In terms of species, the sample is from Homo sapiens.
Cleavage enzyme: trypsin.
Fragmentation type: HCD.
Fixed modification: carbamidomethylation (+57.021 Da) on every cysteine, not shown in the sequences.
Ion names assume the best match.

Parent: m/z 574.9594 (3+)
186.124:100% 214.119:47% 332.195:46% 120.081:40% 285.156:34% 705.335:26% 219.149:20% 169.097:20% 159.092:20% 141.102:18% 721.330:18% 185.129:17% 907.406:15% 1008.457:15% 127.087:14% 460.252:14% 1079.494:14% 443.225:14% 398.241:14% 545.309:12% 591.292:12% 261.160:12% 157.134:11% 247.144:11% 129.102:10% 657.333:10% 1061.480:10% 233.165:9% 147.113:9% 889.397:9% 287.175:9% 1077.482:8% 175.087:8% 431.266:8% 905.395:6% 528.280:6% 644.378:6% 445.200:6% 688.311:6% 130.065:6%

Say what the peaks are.
- 147.113: y1 +K
- 332.195: y3 +GQ
- 460.252: y4 +Q
- 721.330: y6 +NM[Oxidation]
- 907.406: y7 +W
- 1008.457: y8 +T
- 1079.494: y9 +A
- 214.119: b2 +NV
- 285.156: b3 +A
- 398.241: b4 +L
- 545.309: b5 +F
- 644.378: b6 +V
- 129.102: y1-H2O
- 443.225: y4-NH3
- 657.333: y6-CH4SO
- 1061.480: y9-H2O
- 528.280: b5-NH3
- 186.124: a2
- 157.134: int. AL-CO
- 185.129: int. AL
- 219.149: int. FV-CO
- 233.165: int. LF-CO
- 247.144: int. FV
- 261.160: int. LF
- 431.266: int. VALF
- 120.081: imm(F)
- 159.092: imm(W)

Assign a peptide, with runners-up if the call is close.
NVALFVATWNM[Oxidation]QGQK, 85%; NVALFVATW[Oxidation]NMQGQK, 15%

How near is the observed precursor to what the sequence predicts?
We calculate m/z 574.9593, so the error is +0.3 ppm.

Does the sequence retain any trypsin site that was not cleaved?
Missed cleavages: none.

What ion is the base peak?
m/z 186.124 is a2: the first 2 residues (NV), charge 1+, minus CO.